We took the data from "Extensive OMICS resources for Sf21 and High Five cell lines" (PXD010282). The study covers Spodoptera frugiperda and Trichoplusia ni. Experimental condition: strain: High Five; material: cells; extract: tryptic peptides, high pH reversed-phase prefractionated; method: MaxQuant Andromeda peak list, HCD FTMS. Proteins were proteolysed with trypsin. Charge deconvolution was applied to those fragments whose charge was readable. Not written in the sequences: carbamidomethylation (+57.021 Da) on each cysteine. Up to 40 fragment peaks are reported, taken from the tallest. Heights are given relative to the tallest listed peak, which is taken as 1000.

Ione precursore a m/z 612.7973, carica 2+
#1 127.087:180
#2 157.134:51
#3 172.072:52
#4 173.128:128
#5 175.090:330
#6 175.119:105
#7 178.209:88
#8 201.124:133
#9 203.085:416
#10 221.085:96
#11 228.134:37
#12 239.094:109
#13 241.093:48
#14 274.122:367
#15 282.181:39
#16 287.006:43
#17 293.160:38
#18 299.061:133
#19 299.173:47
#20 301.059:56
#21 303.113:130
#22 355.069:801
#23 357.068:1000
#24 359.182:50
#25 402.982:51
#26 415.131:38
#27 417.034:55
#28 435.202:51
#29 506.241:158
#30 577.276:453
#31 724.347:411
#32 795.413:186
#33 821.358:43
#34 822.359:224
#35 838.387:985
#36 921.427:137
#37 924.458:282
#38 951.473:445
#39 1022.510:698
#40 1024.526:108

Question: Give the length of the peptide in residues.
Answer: Residue count: 11.

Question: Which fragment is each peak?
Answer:
175.119 → y1
435.202 → y3
506.241 → y4
577.276 → y5
724.347 → y6
838.387 → y7
951.473 → y8
1022.510 → y9
203.085 → b2
274.122 → b3
921.427 → b9
821.358 → y7-NH3
175.090 → a2
228.134 → int LN
299.173 → int ALN

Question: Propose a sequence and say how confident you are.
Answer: AMALNFAAMER
Confidence: firm, 99%
Could also be: n/a

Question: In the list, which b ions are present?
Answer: b2, b3 and b9.

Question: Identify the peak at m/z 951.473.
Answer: Peak at m/z 951.473, assigned y8: the last 8 residues (LNFAAMER), charge 1+.

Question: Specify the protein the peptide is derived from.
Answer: Ankyrin-1-like isoform X1 (LOC113497879, A0A7E5VYS0, Trichoplusia ni), residues 1770 to 1780.

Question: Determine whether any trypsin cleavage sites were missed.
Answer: None present.